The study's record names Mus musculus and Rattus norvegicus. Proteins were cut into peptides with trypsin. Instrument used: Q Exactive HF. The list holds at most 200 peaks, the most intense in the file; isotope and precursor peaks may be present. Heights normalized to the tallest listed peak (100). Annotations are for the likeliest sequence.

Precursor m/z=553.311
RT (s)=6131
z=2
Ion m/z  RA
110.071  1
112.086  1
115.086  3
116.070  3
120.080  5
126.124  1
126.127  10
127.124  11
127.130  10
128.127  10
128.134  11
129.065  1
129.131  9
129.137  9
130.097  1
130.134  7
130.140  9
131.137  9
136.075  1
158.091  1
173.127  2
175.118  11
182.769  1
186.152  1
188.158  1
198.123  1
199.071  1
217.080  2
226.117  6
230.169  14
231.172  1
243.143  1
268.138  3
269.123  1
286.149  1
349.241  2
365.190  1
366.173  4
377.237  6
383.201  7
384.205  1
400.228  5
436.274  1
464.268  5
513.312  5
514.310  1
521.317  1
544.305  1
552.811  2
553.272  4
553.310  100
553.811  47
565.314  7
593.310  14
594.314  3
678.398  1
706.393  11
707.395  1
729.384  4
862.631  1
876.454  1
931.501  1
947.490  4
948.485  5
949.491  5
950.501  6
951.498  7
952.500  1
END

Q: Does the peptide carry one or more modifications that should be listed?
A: Yes - a TMT 6/10/11-plex tag on the N-terminus.

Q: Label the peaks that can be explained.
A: 553.310 p++; 553.811 p++ 13C; 230.169 whole tag; 593.310 b3+; 175.118 y1+; 128.134 tag reporter; 127.124 tag reporter; 706.393 b4+; 127.130 tag reporter; 126.127 tag reporter; 128.127 tag reporter; 131.137 tag reporter; 129.131 tag reporter; 129.137 tag reporter; 130.140 tag reporter; 383.201 y3-NH3+; 565.314 a3+; 130.134 tag reporter; 226.117 internal PQ; 377.237 b1+; 513.312 y4+; 120.080 F immonium; 464.268 b2+; 400.228 y3+; 729.384 y6+; 594.314 b3+ 13C; 349.241 a1+; 217.080 internal SE; 158.091 y1-NH3+; 931.501 b6+; 544.305 p-H2O++; 707.395 b4+ 13C; 678.398 a4+; 384.205 y3-NH3+ 13C; 436.274 a2+; 198.123 internal PQ-CO; 286.149 y2-NH3+; 231.172 whole tag 13C; 199.071 internal SE-H2O; 112.086 R-NH3 immonium; 126.124 tag reporter

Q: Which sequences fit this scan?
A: (tmt)-FSEIPQR (99%)

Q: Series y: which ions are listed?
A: y1, y3, y4 and y6.